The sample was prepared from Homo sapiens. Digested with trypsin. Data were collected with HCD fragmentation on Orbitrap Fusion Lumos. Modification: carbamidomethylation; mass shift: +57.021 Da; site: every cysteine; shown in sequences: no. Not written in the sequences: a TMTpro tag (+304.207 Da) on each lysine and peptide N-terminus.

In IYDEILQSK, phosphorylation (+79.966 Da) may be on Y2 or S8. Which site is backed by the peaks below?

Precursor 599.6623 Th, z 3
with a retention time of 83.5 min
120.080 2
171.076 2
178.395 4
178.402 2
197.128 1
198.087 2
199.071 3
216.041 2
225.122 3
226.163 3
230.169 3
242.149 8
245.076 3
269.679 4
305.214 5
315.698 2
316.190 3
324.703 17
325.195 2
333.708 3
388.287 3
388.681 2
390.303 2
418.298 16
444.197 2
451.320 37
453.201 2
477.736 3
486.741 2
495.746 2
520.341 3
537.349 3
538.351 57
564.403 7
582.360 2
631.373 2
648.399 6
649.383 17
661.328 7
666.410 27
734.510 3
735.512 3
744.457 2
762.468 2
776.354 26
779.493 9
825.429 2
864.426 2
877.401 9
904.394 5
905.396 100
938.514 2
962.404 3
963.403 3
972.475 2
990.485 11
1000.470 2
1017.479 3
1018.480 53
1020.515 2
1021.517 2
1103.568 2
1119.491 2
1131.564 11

There is a fit between y2+ at 538.351, b4+ at 905.396 and b5+ at 1018.480 and Y2, and none between y2+ at 538.351, b4+ at 905.396 and b5+ at 1018.480 and S8. The site is Y2, that is, IY(+79.97)DEILQSK.

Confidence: very high, 99%
Fragment matches: immonium Y(ph) (216.041); y1++ (226.163); LQ internal (242.149); DE internal (245.076); y2++ (269.679); whole tag (305.214); y3-H2O++ (324.703); y3-NH3++ (325.195); y3++ (333.708); a1+ (390.303); b1+ (418.298); y1+ (451.320); y2-H2O+ (520.341); y2+ (538.351); y3-H2O+ (648.399); y3-NH3+ (649.383); b2+ (661.328); y3+ (666.410); y4-NH3+ (762.468); b3+ (776.354); y4+ (779.493); a4+ (877.401); b4+ (905.396); a5+ (990.485); b5-H2O+ (1000.470); b5+ (1018.480); a6+ (1103.568); b6+ (1131.564)